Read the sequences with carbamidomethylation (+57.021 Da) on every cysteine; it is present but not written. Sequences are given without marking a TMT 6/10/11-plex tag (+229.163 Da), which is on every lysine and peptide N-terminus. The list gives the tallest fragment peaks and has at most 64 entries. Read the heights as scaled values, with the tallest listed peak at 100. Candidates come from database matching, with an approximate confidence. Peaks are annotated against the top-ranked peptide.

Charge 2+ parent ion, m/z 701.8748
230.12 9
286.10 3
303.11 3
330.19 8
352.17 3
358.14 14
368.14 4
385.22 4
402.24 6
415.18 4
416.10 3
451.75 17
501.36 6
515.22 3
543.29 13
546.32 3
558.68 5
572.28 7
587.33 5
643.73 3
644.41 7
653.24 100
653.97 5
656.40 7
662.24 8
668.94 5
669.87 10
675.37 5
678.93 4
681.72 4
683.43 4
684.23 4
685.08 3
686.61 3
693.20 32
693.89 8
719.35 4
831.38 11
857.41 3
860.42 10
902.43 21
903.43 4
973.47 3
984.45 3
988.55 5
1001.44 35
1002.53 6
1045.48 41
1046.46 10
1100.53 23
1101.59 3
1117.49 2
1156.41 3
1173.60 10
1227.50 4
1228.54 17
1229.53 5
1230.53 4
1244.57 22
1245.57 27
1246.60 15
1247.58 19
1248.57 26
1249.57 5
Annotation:
- y2 +QR, 303.11
- y3 +V, 402.24
- y4 +V, 501.36
- y5 +A, 572.28
- y7 +CQ, 860.42
- y8 +Q, 988.55
- y9 +G, 1045.48
- b1 +Q, 358.14
- b2 +G, 415.18
- b3 +Q, 543.29
- b5 +CQ, 831.38
- b6 +A, 902.43
- b7 +V, 1001.44
- b8 +V, 1100.53
- b9 +Q, 1228.54
- y2-NH3, 286.10
- y3-NH3, 385.22
- y6-NH3, 683.43
- b7-NH3, 984.45
- a1, 330.19
- a3, 515.22
- a4, 675.37
- a7, 973.47
- precursor-H2O^2+, 693.20
- b6 13C, 903.43
- b7 13C, 1002.53
- y9 13C, 1046.46
- b8 13C, 1101.59
- b9 13C, 1229.53
ID: QGQCQAVVQR (very high, 99%)
Mods: only the fixed ones
Molecular formula: C54[13C]4H100N19[15N]O18S
Theoretical neutral mass: 1401.7350 Da
Cleavages seen: 8 of 9

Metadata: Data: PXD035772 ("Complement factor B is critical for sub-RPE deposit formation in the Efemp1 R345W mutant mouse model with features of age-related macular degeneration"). Sample species: Mus musculus. The digesting enzyme was trypsin. Acquisition details: instrument Orbitrap Fusion Lumos, fragmentation CID. MS2 resolution: low (0.5 m/z tolerance).